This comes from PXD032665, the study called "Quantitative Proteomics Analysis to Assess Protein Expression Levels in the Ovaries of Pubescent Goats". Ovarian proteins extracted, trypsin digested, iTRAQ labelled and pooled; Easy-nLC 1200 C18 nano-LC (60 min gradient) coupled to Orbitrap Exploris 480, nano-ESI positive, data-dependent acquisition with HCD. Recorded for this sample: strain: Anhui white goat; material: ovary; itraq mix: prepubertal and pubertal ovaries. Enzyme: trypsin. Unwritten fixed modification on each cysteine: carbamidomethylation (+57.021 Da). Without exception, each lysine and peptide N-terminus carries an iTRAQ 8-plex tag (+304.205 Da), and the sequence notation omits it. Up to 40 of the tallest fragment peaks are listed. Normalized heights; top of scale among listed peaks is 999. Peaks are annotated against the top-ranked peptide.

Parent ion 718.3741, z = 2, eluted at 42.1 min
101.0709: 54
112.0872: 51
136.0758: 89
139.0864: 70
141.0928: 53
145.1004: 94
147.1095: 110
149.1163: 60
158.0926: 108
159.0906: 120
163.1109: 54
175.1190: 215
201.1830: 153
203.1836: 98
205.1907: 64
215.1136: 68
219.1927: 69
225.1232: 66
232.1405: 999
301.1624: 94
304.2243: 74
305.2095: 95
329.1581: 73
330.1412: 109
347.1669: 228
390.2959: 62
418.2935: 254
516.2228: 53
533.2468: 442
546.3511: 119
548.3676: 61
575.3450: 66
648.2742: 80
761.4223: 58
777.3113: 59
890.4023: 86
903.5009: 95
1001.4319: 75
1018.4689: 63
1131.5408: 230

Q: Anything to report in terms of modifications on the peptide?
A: Yes, this peptide has deamidation on N7.

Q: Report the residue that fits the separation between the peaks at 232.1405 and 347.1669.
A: The two peaks differ by 115.0264; this matches asparagine (N) with deamidation, residue mass 115.0269.

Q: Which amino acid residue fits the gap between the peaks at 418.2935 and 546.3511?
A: With a residue mass of 128.0586, glutamine (Q) matches the gap of 128.0576.

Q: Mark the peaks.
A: 175.1190 y1, 232.1405 y2, 347.1669 y3, 533.2468 y4, 648.2742 y5, 777.3113 y6, 890.4023 y7, 1018.4689 y8, 418.2935 b1, 546.3511 b2, 903.5009 b5, 158.0926 y1-NH3, 215.1136 y2-NH3, 329.1581 y3-H2O, 330.1412 y3-NH3, 516.2228 y4-NH3, 1001.4319 y8-NH3, 390.2959 a1, 101.0709 Imm-Q, 112.0872 Imm-R-NH3, 159.0906 Imm-W

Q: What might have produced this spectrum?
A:
1. IQLEDWN[Deamidated]GR (confidence 0.99)

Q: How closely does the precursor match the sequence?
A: Calculation gives m/z 718.3778, hence an error of -5.1 ppm.

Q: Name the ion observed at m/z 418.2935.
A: m/z 418.2935 is assigned as b1, that is, the first residue (I), charge 1+.